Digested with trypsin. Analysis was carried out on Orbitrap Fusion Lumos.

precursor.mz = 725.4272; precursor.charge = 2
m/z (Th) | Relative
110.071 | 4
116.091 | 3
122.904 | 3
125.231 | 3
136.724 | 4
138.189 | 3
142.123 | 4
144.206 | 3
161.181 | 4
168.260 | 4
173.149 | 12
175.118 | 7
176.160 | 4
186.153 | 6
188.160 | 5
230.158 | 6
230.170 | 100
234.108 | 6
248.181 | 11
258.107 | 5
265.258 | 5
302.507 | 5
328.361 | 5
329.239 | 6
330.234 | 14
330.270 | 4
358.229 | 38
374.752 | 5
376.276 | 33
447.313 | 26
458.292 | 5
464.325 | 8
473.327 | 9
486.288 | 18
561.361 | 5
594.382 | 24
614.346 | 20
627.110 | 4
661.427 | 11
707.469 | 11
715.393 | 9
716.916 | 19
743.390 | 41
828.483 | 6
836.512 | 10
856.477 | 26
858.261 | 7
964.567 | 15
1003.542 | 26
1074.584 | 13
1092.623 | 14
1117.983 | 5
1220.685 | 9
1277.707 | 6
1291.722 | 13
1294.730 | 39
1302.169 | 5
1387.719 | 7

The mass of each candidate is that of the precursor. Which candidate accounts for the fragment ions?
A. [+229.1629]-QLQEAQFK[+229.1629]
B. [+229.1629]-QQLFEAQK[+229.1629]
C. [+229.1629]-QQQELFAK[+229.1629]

The answer is C. The matched b and y ions number 4 for A, 6 for B and 14 for C.

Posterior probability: 0.99
Fragment matches:
ion	m/z
intact tag	230.170
internal-QE	258.107
a1	330.234
b1	358.229
y1	376.276
y2	447.313
a2	458.292
b2	486.288
y3	594.382
b3	614.346
y4	707.469
a4	715.393
parent-NH3 2+	716.916
b4	743.390
a5	828.483
y5	836.512
b5	856.477
y6	964.567
b6	1003.542
b7	1074.584
y7	1092.623